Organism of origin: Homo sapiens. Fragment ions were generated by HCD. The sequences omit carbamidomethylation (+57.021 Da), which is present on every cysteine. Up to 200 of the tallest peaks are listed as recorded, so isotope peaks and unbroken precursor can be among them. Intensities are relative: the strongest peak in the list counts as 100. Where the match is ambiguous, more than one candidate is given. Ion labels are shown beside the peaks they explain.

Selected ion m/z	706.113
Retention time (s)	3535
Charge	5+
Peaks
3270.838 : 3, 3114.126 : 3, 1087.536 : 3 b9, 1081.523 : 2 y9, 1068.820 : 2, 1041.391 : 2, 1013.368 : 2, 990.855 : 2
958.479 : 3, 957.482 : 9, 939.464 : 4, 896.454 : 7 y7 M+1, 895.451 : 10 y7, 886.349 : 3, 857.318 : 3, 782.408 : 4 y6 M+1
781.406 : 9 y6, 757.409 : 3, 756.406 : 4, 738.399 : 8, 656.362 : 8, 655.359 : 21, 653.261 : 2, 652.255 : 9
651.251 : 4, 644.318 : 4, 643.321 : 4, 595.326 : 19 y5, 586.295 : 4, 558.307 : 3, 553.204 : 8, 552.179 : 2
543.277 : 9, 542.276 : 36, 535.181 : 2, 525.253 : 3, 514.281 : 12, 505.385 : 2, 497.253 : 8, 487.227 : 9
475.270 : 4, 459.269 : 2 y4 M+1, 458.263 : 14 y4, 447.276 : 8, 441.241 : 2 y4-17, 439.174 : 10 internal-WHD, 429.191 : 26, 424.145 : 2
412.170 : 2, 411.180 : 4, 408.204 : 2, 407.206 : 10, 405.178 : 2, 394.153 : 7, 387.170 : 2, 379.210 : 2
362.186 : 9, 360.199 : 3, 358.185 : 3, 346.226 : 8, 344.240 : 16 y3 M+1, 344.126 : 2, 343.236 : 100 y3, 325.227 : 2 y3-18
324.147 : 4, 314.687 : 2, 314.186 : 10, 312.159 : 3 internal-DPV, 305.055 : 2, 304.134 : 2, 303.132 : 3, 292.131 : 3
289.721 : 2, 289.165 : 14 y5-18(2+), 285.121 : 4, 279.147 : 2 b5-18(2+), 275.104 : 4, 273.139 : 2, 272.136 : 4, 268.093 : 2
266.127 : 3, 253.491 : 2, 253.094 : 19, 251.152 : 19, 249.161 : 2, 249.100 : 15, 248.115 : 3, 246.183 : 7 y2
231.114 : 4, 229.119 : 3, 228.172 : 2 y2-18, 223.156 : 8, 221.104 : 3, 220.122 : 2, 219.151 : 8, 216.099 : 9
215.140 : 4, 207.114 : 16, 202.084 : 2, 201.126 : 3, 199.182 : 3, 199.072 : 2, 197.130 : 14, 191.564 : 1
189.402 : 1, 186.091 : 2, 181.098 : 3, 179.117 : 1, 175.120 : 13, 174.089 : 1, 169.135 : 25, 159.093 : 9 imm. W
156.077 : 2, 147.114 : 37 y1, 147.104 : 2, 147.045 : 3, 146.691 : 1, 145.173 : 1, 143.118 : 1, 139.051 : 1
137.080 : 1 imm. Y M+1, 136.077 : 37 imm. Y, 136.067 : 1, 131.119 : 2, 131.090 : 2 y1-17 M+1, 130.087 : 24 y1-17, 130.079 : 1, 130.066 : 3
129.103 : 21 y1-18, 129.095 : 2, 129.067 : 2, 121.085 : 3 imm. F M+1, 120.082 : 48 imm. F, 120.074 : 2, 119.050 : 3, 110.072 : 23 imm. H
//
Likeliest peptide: YPDAKPVRCKCGRQFCFNCGENWHDPVK as its M+1 isotope
Confidence: toss-up, 45%
Lower-ranked matches: YPDAKPVRCKCGRQFCFN(deam)CGENWHDPVK (long shot, 25%); YPDAKPVRCKCGRQ(deam)FCFNCGENWHDPVK (long shot, 20%)
Source protein: E3 ubiquitin-protein ligase ARIH1 (ARIH1, Q9Y4X5)
Residues: 289-316
Protein's organism: Homo sapiens
Neutral mass: 3525.529 Da (M+1 peak)